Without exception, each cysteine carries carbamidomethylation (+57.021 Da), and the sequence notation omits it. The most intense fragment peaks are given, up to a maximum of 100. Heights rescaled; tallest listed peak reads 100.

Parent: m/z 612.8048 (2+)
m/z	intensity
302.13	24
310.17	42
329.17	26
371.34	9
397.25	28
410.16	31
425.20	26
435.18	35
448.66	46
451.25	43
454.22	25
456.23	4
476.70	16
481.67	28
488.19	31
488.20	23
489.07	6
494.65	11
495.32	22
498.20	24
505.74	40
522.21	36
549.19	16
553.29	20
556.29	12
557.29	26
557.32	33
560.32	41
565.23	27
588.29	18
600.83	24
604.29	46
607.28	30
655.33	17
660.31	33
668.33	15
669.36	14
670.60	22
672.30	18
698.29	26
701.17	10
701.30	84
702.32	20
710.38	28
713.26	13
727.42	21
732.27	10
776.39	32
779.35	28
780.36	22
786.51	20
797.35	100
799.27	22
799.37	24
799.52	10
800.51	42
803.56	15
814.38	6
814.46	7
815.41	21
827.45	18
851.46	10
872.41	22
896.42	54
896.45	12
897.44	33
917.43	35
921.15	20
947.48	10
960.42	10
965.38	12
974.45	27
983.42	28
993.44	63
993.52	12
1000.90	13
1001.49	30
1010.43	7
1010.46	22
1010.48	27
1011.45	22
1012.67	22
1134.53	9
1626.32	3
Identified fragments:
y2: 310.17
y3: 425.20
y4: 553.29
y5: 668.33
y6: 797.35
y7: 896.42
y8: 1010.48
y8²⁺: 505.74
b3: 329.17
b5: 557.29
b6: 672.30
y6-H2O: 779.35
y8-NH3: 993.44
b8-H2O: 897.44
parent-NH3²⁺: 604.29
DKDY internal: 522.21
Proposed peptide: TLNVEDKDYK (confidence 99%)
Modifications: none
Monoisotopic mass: 1223.6034 Da
Precursor error: -6.8 ppm
Bond coverage: 7 of 9
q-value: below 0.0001
Specificity: one end was not made by the enzyme
Order taken from the database: T1-L2, Y9-K10

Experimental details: Recorded for this sample: organism: Macaca fascicularis; material: sperm. The digesting enzyme was trypsin. Note that the instrument was timsTOF Pro.